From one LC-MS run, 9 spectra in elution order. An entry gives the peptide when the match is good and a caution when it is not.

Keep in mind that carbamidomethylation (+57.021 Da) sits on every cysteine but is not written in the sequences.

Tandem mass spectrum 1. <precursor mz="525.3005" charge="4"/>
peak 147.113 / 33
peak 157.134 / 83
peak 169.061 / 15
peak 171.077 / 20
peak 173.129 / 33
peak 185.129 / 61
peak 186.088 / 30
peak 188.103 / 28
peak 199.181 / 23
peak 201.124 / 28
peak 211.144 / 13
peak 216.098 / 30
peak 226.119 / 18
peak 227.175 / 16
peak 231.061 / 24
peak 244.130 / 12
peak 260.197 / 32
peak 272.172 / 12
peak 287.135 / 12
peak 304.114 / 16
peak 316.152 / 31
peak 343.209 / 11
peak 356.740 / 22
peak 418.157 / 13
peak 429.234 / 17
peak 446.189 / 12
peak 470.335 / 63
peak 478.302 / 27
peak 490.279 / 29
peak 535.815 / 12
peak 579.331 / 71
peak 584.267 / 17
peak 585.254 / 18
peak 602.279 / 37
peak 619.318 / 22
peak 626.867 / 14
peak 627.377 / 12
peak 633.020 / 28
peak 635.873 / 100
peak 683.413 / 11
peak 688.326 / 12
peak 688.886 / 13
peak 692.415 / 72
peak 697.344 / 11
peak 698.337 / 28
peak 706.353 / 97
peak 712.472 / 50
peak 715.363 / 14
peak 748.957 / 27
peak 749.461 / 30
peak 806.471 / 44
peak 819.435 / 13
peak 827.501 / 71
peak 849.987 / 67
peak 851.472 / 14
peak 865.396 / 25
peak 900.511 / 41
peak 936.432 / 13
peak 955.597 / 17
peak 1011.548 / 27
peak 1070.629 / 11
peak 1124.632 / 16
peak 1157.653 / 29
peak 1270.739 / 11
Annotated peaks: 147.113 [y1]; 260.197 [y2]; 470.335 [y4]; 712.472 [y6]; 356.740 [y6(2+)]; 827.501 [y7]; 955.597 [y8]; 478.302 [y8(2+)]; 1070.629 [y9]; 535.815 [y9(2+)]; 1157.653 [y10]; 579.331 [y10(2+)]; 1270.739 [y11]; 635.873 [y11(2+)]; 692.415 [y12(2+)]; 748.957 [y13(2+)]; 806.471 [y14(2+)]; 849.987 [y15(2+)]; 900.511 [y16(2+)]; 185.129 [b2]; 602.279 [b6]; 715.363 [b7]; 626.867 [y11-18(2+)]; 683.413 [y12-18(2+)]; 584.267 [b6-18]; 585.254 [b6-17]; 698.337 [b7-17]; 157.134 [a2]; 173.129 [internal LS-28]; 186.088 [internal AN]; 188.103 [internal NT-28]; 199.181 [internal IL-28]; 201.124 [internal LS]; 211.144 [internal PI]; 216.098 [internal NT]; 227.175 [internal IL]; 244.130 [internal DK]; 287.135 [internal ANT]; 304.114 [internal TSD]; 316.152 [internal SDI]; 418.157 [internal NTSD]; 429.234 [internal SDIL]; 446.189 [internal SDKN(deam)]; 627.377 [y11-18(2+) isotope]; 749.461 [y13(2+) isotope]
Top hit: IANTSDILLSDKN(deam)NKPIIK
ID confidence: 95%
Chemical formula: C92H160N24O31; Intensity explained: 77%; Precursor neutral mass: 2097.173 Da

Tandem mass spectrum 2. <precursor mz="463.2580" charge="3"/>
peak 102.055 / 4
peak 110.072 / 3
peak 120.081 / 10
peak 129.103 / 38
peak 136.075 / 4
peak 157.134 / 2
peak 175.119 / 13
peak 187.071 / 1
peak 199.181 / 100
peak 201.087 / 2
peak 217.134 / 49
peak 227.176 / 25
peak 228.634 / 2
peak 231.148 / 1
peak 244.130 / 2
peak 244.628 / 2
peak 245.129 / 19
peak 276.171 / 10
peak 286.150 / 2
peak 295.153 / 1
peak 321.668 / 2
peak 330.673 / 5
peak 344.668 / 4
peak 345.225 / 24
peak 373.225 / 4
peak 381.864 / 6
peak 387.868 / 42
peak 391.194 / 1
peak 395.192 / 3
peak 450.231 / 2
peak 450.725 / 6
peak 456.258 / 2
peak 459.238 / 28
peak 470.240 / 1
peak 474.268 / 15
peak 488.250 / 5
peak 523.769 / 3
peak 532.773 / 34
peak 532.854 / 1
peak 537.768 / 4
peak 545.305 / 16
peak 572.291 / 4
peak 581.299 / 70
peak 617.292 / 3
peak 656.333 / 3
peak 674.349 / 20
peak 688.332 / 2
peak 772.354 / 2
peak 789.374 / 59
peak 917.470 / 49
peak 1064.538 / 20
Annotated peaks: 175.119 [y1]; 345.225 [y3]; 474.268 [y4]; 545.305 [y5]; 674.349 [y6]; 789.374 [y7]; 395.192 [y7(2+)]; 917.470 [y8]; 459.238 [y8(2+)]; 1064.538 [y9]; 532.773 [y9(2+)]; 581.299 [y10(2+)]; 387.868 [y10(3+)]; 227.176 [b2]; 456.258 [y4-18]; 228.634 [y4-18(2+)]; 656.333 [y6-18]; 772.354 [y7-17]; 450.231 [y8-18(2+)]; 450.725 [y8-17(2+)]; 523.769 [y9-18(2+)]; 572.291 [y10-18(2+)]; 199.181 [a2]; 187.071 [internal EG]; 201.087 [internal EA]; 217.134 [internal PF-28]; 244.130 [internal KD]; 245.129 [internal PF]; 276.171 [internal FK]; 373.225 [internal PFK]; 391.194 [internal FKD]; 488.250 [internal PFKD]; 617.292 [internal PFKDE]; 688.332 [internal PFKDEA]; 102.055 [imm E]; 120.081 [imm F]
Top hit: LLPFKDEAEGLR
ID confidence: 99%
Chemical formula: C63H102N16O19; Intensity explained: 90%; Precursor neutral mass: 1386.752 Da

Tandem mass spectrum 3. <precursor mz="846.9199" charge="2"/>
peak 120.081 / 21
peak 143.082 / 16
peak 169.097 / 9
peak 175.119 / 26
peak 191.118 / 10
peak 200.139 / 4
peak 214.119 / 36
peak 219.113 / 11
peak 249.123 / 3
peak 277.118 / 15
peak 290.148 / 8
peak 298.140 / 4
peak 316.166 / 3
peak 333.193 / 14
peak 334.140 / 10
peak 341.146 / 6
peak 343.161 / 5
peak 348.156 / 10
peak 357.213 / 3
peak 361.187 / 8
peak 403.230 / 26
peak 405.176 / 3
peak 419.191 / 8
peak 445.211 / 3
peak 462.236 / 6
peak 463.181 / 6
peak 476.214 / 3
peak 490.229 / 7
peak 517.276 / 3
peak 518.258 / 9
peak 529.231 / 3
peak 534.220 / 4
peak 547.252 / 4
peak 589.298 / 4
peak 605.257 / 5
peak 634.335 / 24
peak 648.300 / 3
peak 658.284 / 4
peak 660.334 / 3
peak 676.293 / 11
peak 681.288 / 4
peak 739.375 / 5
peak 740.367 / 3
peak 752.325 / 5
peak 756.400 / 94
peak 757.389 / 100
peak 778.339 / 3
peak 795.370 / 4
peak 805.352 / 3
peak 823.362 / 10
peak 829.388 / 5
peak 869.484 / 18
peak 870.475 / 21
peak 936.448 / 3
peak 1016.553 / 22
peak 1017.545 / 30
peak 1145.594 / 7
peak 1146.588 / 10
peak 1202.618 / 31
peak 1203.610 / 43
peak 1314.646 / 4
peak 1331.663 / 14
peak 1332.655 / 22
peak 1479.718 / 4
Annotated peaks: 175.119 [y1]; 290.148 [y2]; 403.230 [y3]; 518.258 [y4]; 589.298 [y5]; 660.334 [y6]; 757.389 [y7]; 870.475 [y8]; 1017.545 [y9]; 1146.588 [y10]; 1203.610 [y11]; 1332.655 [y12]; 1479.718 [y13]; 740.367 [y13(2+)]; 143.082 [b2]; 214.119 [b3]; 361.187 [b4]; 490.229 [b5]; 547.252 [b6]; 676.293 [b7]; 823.362 [b8]; 936.448 [b9]; 739.375 [y7-18]; 1314.646 [y12-18]; 529.231 [b6-18]; 658.284 [b7-18]; 805.352 [b8-18]; 333.193 [a4]; 462.236 [a5]; 648.300 [a7]; 795.370 [a8]; 169.097 [internal PA]; 191.118 [internal AF-28]; 219.113 [internal AF]; 249.123 [internal FE-28]; 277.118 [internal FE]; 334.140 [internal FEG]; 348.156 [internal AFE]; 405.176 [internal AFEG]; 419.191 [internal AAFE]; 463.181 [internal FEGE]; 120.081 [imm F]
Top hit: AAAFEGEFIPAAN(deam)IDR
ID confidence: 98%
Chemical formula: C76H113N19O25; Intensity explained: 67%; Precursor neutral mass: 1691.825 Da

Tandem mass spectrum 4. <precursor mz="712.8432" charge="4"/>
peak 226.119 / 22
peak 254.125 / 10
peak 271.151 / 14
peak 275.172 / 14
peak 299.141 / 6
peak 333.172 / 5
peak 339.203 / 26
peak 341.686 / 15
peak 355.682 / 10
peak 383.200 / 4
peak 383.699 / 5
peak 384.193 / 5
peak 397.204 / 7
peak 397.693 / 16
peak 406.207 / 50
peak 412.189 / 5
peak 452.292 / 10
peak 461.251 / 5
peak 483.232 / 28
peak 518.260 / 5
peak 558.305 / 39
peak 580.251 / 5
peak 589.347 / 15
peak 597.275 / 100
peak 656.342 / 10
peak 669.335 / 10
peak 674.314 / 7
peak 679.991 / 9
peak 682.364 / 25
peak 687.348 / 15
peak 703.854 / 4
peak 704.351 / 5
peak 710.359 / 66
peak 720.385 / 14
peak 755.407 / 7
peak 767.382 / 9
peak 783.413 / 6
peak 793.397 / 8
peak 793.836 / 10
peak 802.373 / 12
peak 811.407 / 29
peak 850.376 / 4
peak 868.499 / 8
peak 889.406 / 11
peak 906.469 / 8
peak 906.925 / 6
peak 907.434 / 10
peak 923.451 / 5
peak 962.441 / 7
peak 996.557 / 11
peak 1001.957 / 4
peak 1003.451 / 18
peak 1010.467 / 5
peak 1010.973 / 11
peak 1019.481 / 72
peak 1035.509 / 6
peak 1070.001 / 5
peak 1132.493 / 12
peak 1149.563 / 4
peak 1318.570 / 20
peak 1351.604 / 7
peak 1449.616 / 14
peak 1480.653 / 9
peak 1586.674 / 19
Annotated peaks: 275.172 [y3]; 461.251 [y4]; 558.305 [y5]; 687.348 [y6]; 802.373 [y7]; 889.406 [y8]; 1003.451 [y9]; 1132.493 [y10]; 1318.570 [y11]; 1449.616 [y12]; 1586.674 [y13]; 793.836 [y13(2+)]; 850.376 [y14(2+)]; 906.925 [y15(2+)]; 1019.481 [y17(2+)]; 679.991 [y17(3+)]; 1070.001 [y18(2+)]; 271.151 [b2]; 483.232 [b4]; 597.275 [b5]; 299.141 [b5(2+)]; 710.359 [b6]; 355.682 [b6(2+)]; 811.407 [b7]; 406.207 [b7(2+)]; 923.451 [b15(2+)]; 669.335 [y6-18]; 962.441 [y16-17(2+)]; 1010.467 [y17-18(2+)]; 1010.973 [y17-17(2+)]; 254.125 [b2-17]; 580.251 [b5-17]; 793.397 [b7-18]; 397.204 [b7-18(2+)]; 397.693 [b7-17(2+)]; 682.364 [a6]; 783.413 [a7]; 226.119 [internal PQ]; 339.203 [internal PQL]; 452.292 [internal PQLI]; 589.347 [internal PQLIH]; 720.385 [internal PQLIHM]; 907.434 [y15(2+) isotope]
Top hit: NRPN(deam)NITPQLIHMWENSDEPWGAK
ID confidence: 80%
Close rivals: NRPNN(deam)ITPQLIHMWENSDEPWGAK 10%
Too few site-determining ions to place the modification firmly.
Precursor neutral mass: 2847.344 Da

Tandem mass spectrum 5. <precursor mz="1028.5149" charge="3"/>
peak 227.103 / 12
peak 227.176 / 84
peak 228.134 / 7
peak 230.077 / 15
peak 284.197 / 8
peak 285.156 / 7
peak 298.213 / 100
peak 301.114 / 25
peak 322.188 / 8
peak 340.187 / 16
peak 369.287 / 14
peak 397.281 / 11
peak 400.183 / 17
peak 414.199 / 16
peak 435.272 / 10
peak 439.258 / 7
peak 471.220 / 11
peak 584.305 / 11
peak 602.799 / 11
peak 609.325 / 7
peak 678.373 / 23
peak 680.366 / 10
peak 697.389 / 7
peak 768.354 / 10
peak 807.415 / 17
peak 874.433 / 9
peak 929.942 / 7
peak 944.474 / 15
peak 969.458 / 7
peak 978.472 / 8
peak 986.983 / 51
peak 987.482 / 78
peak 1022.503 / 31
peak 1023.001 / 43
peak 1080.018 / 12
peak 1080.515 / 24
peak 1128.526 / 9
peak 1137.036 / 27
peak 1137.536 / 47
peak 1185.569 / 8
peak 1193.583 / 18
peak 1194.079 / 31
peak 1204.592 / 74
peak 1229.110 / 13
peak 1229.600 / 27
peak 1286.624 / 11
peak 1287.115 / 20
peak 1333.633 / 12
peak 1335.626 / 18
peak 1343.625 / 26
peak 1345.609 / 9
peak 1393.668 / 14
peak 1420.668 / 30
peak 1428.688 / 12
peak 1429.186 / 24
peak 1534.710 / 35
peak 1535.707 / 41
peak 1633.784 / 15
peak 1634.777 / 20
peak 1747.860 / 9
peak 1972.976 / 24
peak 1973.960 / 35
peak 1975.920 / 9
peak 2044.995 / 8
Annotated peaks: 322.188 [y2]; 435.272 [y3]; 678.373 [y5]; 807.415 [y6]; 944.474 [y7]; 1204.592 [y9]; 602.799 [y9(2+)]; 1333.633 [y10]; 1420.668 [y11]; 1535.707 [y12]; 768.354 [y12(2+)]; 1634.777 [y13]; 1747.860 [y14]; 874.433 [y14(2+)]; 1973.960 [y16]; 987.482 [y16(2+)]; 2044.995 [y17]; 1023.001 [y17(2+)]; 1080.515 [y18(2+)]; 1137.536 [y19(2+)]; 1194.079 [y20(2+)]; 1229.600 [y21(2+)]; 1287.115 [y22(2+)]; 1393.668 [y24(2+)]; 1429.186 [y25(2+)]; 227.176 [b2]; 298.213 [b3]; 397.281 [b4]; 697.389 [b7]; 929.942 [y15-18(2+)]; 978.472 [y16-18(2+)]; 1128.526 [y19-18(2+)]; 1185.569 [y20-17(2+)]; 1335.626 [y23-17(2+)]; 609.325 [b6-17]; 680.366 [b7-17]; 369.287 [a4]; 1022.503 [prec-18(3+)]; 227.103 [internal PE]; 228.134 [internal LN]; 230.077 [internal ND]; 284.197 [internal IAV]; 285.156 [internal AVN]; 301.114 [internal NDA]; 340.187 [internal PEL]; 400.183 [internal AVND]; 414.199 [internal NDAL]; 439.258 [internal PELV]
Top hit: IIAVNDALNDAPELVN(deam)SEPYHEGWLFR
ID confidence: 98%
Chemical formula: C140H207N35O44; Intensity explained: 79%; Precursor neutral mass: 3082.523 Da

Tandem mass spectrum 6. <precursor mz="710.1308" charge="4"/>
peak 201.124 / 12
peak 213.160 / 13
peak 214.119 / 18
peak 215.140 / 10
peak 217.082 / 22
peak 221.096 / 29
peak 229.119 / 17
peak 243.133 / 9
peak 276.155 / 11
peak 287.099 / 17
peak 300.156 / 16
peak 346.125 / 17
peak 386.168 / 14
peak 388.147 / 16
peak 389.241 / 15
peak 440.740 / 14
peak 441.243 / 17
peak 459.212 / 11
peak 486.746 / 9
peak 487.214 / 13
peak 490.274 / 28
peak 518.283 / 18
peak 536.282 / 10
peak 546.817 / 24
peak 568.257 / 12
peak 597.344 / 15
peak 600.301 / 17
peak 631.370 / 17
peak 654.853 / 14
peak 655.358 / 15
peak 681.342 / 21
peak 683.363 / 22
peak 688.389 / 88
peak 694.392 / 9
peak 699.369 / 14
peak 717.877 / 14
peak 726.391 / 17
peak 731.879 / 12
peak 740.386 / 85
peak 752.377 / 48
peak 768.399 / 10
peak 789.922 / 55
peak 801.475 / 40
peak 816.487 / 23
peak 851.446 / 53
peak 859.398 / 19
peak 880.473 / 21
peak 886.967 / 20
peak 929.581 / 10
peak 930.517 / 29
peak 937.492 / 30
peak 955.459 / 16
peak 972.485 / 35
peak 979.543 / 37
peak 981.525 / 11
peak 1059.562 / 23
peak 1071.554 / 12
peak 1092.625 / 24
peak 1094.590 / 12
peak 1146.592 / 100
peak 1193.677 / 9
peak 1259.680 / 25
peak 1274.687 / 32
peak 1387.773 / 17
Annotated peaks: 276.155 [y2]; 389.241 [y3]; 518.283 [y4]; 631.370 [y5]; 688.389 [y6]; 801.475 [y7]; 930.517 [y8]; 1059.562 [y9]; 1146.592 [y10]; 1259.680 [y11]; 880.473 [b8]; 440.740 [b8(2+)]; 979.543 [b9]; 490.274 [b9(2+)]; 1092.625 [b10]; 546.817 [b10(2+)]; 1193.677 [b11]; 597.344 [b11(2+)]; 654.853 [b12(2+)]; 683.363 [b13(2+)]; 740.386 [b14(2+)]; 789.922 [b15(2+)]; 731.879 [b14-17(2+)]; 201.124 [internal IS]; 213.160 [internal VL]; 214.119 [internal NV]; 215.140 [internal LT]; 217.082 [internal TN(deam)]; 229.119 [internal DI]; 243.133 [internal EI]; 287.099 [internal N(deam)GN]; 300.156 [internal DIA]; 346.125 [internal SEE]; 386.168 [internal N(deam)GNV]; 388.147 [internal TN(deam)GN]; 459.212 [internal ISEE]; 655.358 [b12(2+) isotope]
Top hit: KAMLHDIAVLTN(deam)GNVISEEIGLELEK
ID confidence: 98%
Chemical formula: C124H209N31O42S; Intensity explained: 64%; Precursor neutral mass: 2836.494 Da

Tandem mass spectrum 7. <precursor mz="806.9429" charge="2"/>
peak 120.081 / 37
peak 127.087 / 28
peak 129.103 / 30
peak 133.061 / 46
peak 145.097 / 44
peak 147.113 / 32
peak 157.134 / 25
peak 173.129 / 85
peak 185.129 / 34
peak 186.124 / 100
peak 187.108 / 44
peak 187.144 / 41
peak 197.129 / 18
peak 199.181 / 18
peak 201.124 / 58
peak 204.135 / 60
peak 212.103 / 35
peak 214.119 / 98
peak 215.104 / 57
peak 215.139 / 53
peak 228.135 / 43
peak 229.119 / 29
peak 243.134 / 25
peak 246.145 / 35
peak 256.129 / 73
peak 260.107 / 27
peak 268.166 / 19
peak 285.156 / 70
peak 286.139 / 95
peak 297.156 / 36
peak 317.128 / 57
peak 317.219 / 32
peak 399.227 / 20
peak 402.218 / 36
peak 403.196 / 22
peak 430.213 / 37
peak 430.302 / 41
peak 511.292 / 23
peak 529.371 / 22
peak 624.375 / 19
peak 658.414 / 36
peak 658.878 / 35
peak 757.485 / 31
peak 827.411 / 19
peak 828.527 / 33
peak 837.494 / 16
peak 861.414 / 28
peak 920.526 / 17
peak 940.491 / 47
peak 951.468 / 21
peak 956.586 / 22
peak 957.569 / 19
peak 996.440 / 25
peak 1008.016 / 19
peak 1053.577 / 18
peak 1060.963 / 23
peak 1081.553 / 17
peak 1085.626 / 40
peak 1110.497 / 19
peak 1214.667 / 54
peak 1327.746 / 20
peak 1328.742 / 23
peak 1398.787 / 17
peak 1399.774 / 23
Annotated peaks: 147.113 [y1]; 204.135 [y2]; 317.219 [y3]; 430.302 [y4]; 529.371 [y5]; 658.414 [y6]; 757.485 [y7]; 828.527 [y8]; 956.586 [y9]; 1085.626 [y10]; 1214.667 [y11]; 1327.746 [y12]; 1398.787 [y13]; 215.104 [b2]; 286.139 [b3]; 399.227 [b4]; 129.103 [y1-18]; 186.124 [y2-18]; 187.108 [a2]; 1328.742 [y12 isotope]; 1399.774 [y13 isotope]
Top hit: N(deam)VALEEQAVEVLLGK
ID confidence: 95%
Chemical formula: C71H121N17O25; Intensity explained: 36%; Precursor neutral mass: 1611.871 Da

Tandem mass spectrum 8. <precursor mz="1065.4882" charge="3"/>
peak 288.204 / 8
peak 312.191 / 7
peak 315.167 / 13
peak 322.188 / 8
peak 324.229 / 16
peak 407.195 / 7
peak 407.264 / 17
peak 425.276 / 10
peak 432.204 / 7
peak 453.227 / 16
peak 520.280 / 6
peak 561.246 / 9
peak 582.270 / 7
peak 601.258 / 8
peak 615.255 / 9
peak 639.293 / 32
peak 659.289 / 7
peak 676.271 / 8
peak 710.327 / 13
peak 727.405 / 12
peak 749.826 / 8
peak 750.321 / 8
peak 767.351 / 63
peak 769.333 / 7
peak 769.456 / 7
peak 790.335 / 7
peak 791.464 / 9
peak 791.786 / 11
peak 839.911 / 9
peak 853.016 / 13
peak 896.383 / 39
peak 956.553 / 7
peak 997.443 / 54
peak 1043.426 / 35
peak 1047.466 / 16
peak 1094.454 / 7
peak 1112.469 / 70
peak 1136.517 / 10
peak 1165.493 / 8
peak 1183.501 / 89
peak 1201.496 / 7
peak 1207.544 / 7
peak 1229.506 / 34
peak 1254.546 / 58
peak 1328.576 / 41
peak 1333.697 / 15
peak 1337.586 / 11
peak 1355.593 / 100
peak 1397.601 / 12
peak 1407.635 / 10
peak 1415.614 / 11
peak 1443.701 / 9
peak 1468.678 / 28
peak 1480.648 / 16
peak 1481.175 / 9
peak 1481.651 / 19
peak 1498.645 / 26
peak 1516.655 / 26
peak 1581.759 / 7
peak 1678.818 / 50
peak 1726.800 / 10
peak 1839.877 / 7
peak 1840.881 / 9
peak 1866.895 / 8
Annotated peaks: 322.188 [y2]; 453.227 [y3]; 582.270 [y4]; 639.293 [y5]; 710.327 [y6]; 767.351 [y7]; 997.443 [y9]; 1112.469 [y10]; 1183.501 [y11]; 1254.546 [y12]; 1355.593 [y13]; 1468.678 [y14]; 1581.759 [y15]; 1678.818 [y16]; 839.911 [y16(2+)]; 1866.895 [y18]; 432.204 [b3]; 561.246 [b4]; 676.271 [b5]; 1043.426 [b8]; 1229.506 [b9]; 615.255 [b9(2+)]; 1328.576 [b10]; 1415.614 [b11]; 1516.655 [b12]; 1726.800 [b14]; 1839.877 [b15]; 750.321 [y7-17]; 1094.454 [y10-18]; 1165.493 [y11-18]; 1337.586 [y13-18]; 1397.601 [b11-18]; 1498.645 [b12-18]; 749.826 [b12-18(2+)]; 1201.496 [a9]; 312.191 [internal TPL]; 324.229 [internal PLI]; 425.276 [internal TPLI]; 1840.881 [b15 isotope]
Top hit: FFHEN(deam)GYFWVSTPLITAADTEGAGEMFR
ID confidence: 98%
Chemical formula: C148H204N34O44S; Intensity explained: 76%; Precursor neutral mass: 3193.443 Da

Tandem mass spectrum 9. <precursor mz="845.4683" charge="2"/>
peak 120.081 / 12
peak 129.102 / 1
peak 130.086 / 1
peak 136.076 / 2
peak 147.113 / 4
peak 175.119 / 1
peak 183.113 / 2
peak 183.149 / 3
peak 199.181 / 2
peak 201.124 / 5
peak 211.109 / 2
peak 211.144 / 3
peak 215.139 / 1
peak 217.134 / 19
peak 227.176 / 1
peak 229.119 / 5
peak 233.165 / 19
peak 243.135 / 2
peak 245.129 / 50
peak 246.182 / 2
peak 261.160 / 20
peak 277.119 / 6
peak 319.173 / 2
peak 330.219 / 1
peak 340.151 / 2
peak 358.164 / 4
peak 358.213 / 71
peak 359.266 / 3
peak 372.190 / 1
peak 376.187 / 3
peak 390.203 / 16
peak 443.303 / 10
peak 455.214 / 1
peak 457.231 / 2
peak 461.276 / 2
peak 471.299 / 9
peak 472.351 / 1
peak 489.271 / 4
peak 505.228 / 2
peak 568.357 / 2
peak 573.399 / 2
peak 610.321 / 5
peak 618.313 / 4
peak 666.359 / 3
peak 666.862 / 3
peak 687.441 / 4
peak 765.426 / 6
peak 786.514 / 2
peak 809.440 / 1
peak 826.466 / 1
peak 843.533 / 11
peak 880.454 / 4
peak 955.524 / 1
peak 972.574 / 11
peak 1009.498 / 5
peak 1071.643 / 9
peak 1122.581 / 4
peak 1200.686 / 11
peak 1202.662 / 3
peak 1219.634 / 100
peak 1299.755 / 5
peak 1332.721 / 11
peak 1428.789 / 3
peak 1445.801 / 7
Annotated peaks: 147.113 [y1]; 246.182 [y2]; 359.266 [y3]; 472.351 [y4]; 573.399 [y5]; 687.441 [y6]; 786.514 [y7]; 843.533 [y8]; 972.574 [y9]; 1071.643 [y10]; 1200.686 [y11]; 1299.755 [y12]; 1428.789 [y13]; 261.160 [b2]; 390.203 [b3]; 489.271 [b4]; 618.313 [b5]; 129.102 [y1-18]; 130.086 [y1-17]; 372.190 [b3-18]; 233.165 [a2]; 461.276 [a4]; 340.151 [internal EVE-18]; 358.164 [internal EVE]; 376.187 [internal FEV]; 457.231 [internal EVEV]; 505.228 [internal FEVE]; 120.081 [imm F]
Top hit: LFEVEVEGVNTLLVK selected as M+1
ID confidence: 90%
Chemical formula: C78H129N17O24; Intensity explained: 31%; Precursor neutral mass: 1688.922 Da (M+1 peak)

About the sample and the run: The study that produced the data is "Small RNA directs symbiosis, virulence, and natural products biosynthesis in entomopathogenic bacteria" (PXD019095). Species sampled: Photorhabdus laumondii. The digesting enzyme was trypsin. Source instrument: Q Exactive.